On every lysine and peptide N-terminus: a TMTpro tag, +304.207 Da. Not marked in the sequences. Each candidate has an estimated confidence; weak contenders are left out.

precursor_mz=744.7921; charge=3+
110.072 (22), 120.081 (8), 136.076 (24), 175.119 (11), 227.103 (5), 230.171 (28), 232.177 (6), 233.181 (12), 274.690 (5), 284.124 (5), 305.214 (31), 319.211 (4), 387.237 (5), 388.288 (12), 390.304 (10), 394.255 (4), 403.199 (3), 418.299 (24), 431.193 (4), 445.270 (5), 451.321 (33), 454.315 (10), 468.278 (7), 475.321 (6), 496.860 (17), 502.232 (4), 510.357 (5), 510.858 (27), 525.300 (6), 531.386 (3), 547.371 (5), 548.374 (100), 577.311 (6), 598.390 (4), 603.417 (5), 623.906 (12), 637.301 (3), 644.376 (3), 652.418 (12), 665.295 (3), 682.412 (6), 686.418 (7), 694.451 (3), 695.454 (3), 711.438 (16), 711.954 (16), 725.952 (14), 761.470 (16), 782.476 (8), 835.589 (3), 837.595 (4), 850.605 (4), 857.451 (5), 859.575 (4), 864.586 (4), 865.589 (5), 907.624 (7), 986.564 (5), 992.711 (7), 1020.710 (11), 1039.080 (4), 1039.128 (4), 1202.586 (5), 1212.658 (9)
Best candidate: IKGLPEGFAYPK (prob. 0.99)
Modified residues: only the fixed ones; Elemental formula: C88[13C]21H173N17[15N]6O25; Intensity explained: 62%; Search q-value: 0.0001; Taxon: Mus musculus; Observed mass: 2231.354 Da; Stretches of unproven order: P5-E6
Ion assignments: [(451.321, "y1 +K"), (548.374, "y2 +P"), (274.690, "y2(2+)"), (711.438, "y3 +Y"), (782.476, "y4 +A"), (986.564, "y6 +GF"), (1212.658, "y8 +PE"), (418.299, "b1 +I"), (850.605, "b2 +K"), (907.624, "b3 +G"), (454.315, "b3(2+)"), (1020.710, "b4 +L"), (510.858, "b4(2+)"), (623.906, "b6(2+) +PE"), (652.418, "b7(2+) +G"), (725.952, "b8(2+) +F"), (761.470, "b9(2+) +A"), (390.304, "a1"), (992.711, "a4"), (227.103, "int PE"), (284.124, "int PEG"), (431.193, "int PEGF"), (502.232, "int PEGFA"), (603.417, "int KGL"), (665.295, "int PEGFAY"), (120.081, "Imm-F"), (136.076, "Imm-Y"), (305.214, "cleaved tag")]

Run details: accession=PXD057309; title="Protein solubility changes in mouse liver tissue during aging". organism=Mus musculus. Conditions of this sample: run type: fraction series; material: liver; fraction: 15. Digested with trypsin. Instrument: Orbitrap Exploris 480, HCD.